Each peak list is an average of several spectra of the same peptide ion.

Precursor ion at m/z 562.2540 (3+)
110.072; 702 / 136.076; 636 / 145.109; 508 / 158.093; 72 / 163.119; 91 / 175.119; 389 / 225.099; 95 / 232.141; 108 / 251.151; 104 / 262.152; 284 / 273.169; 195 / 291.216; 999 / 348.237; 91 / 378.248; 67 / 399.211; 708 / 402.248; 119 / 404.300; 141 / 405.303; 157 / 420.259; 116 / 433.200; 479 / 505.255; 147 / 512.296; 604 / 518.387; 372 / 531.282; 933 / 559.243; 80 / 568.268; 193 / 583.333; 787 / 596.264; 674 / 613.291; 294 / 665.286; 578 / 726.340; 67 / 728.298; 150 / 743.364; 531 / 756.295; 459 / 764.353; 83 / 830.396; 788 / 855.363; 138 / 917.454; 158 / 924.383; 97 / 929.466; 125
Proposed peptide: [iTRAQ4plex]-QC[Carbamidomethyl]YC[Carbamidomethyl]VSC[Carbamidomethyl]AIHSR (firm)
Matched intensity: 66%
Backbone bonds with an ion: 11 of 11
Stretches of unproven order: none
Marked peaks:
* 175.12 = y(1)
* 262.15 = y(2)
* 399.21 = y(3)
* 512.30 = y(4)
* 583.33 = y(5)
* 743.36 = y(6)
* 830.40 = y(7)
* 929.47 = y(8)
* 273.17 = b(1)
* 433.20 = b(2)
* 596.26 = b(3)
* 756.30 = b(4)
* 855.36 = b(5)
* 158.09 = y(1)-NH3
* 726.34 = y(6)-NH3
* 924.38 = b(6)-H2O
* 568.27 = a(3)
* 728.30 = a(4)
* 225.10 = int HS
* 251.15 = int IH
* 110.07 = immonium H
* 136.08 = immonium Y
* 145.11 = intact tag

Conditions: Taxonomy: Plasmodium falciparum. Which fragmentation method? HCD.